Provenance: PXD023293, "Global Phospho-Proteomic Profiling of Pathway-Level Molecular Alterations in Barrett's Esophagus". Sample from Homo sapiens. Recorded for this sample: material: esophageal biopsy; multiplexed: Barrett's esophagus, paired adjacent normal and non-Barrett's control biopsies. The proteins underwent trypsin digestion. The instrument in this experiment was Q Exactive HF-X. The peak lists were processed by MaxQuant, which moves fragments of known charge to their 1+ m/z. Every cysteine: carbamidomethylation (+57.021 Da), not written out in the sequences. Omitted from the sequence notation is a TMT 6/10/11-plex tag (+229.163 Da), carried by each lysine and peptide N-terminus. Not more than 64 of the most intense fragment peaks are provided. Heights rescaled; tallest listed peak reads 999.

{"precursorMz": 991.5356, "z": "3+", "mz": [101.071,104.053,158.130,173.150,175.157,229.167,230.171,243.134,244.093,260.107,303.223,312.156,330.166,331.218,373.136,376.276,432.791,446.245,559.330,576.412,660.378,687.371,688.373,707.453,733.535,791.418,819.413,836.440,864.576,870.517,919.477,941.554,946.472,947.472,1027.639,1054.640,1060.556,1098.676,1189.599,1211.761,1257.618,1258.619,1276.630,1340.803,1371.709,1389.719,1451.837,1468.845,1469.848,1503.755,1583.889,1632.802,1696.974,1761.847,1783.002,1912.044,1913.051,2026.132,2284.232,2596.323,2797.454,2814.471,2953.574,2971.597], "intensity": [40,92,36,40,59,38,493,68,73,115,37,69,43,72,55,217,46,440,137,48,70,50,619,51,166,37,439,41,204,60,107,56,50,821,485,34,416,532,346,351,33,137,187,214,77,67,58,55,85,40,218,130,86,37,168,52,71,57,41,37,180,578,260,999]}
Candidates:
1. TDLEMQIESLNEELAYMKK [99%]
Modifications: only the fixed ones
Chemical formula: C122[13C]12H221N26[15N]3O41S2
Calculated mass: 2971.5855 Da
Error: -0.2 ppm
Explained intensity: 73%
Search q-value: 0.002
Stretches of unproven order: none
Annotated peaks: imm(Q) (101.071) | imm(M) (104.053) | whole tag (230.171) | int. LE (243.134) | int. NE (244.093) | int. MQ (260.107) | a1 (303.223) | int. IES-H2O (312.156) | int. IES (330.166) | b1 (331.218) | int. NEE (373.136) | y1 (376.276) | y3++ (432.791) | b2 (446.245) | b3 (559.330) | a4 (660.378) | b4 (688.373) | y2 (733.535) | a5 (791.418) | b5 (819.413) | y3 (864.576) | a6 (919.477) | b6 (947.472) | y4 (1027.639) | b7 (1060.556) | y5 (1098.676) | b8 (1189.599) | y6 (1211.761) | b9-H2O (1258.619) | b9 (1276.630) | y7 (1340.803) | b10-H2O (1371.709) | b10 (1389.719) | y8-H2O (1451.837) | y8 (1469.848) | b11 (1503.755) | y9 (1583.889) | b12 (1632.802) | y10 (1696.974) | b13 (1761.847) | y12 (1913.051) | y13 (2026.132)